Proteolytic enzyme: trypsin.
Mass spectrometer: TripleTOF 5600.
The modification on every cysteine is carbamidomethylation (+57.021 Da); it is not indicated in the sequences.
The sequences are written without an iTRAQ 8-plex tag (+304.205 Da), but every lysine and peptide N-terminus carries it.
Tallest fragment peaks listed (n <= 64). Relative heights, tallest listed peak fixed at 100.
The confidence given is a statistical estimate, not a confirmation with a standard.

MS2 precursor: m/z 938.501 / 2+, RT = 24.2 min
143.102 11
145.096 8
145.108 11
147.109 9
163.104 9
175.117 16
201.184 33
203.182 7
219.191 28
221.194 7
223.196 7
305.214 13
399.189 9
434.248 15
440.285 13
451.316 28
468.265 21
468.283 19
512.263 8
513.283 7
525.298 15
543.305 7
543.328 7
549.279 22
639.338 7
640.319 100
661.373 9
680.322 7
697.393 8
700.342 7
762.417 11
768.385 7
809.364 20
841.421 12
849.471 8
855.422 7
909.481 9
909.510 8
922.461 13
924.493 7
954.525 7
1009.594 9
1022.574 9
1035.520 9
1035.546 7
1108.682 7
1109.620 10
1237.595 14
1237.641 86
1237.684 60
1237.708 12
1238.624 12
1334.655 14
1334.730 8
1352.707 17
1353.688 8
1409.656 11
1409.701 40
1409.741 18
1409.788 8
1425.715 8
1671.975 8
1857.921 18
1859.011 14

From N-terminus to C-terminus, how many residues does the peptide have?
Its length is 11 residues.

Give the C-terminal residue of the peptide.
Lysine (K).

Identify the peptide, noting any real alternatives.
EDMELIGSMDK 99%

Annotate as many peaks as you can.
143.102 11 ?
145.096 8 ?
145.108 11 ?
147.109 9 ?
163.104 9 ?
175.117 16 ?
201.184 33 ?
203.182 7 ?
219.191 28 ?
221.194 7 ?
223.196 7 ?
305.214 13 intact tag
399.189 9 ?
434.248 15 b1
440.285 13 ?
451.316 28 y1
468.265 21 ?
468.283 19 ?
512.263 8 ?
513.283 7 ?
525.298 15 y7-H2O^2
543.305 7 ?
543.328 7 ?
549.279 22 b2
639.338 7 ?
640.319 100 ?
661.373 9 ?
680.322 7 b3
697.393 8 y3
700.342 7 ?
762.417 11 ?
768.385 7 ?
809.364 20 b4
841.421 12 ?
849.471 8 ?
855.422 7 ?
909.481 9 ?
909.510 8 ?
922.461 13 b5
924.493 7 ?
954.525 7 y6
1009.594 9 ?
1022.574 9 ?
1035.520 9 ?
1035.546 7 b6
1108.682 7 ?
1109.620 10 ?
1237.595 14 ?
1237.641 86 ?
1237.684 60 ?
1237.708 12 ?
1238.624 12 ?
1334.655 14 ?
1334.730 8 ?
1352.707 17 ?
1353.688 8 ?
1409.656 11 ?
1409.701 40 ?
1409.741 18 ?
1409.788 8 ?
1425.715 8 y10-NH3
1671.975 8 ?
1857.921 18 ?
1859.011 14 ?

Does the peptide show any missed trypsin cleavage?
No missed cleavages.

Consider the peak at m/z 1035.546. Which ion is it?
The peak at m/z 1035.546 is assigned to b6, which represents the first 6 residues (EDMELI), charge 1+.

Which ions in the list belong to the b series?
b1, b2, b3, b4, b5 and b6.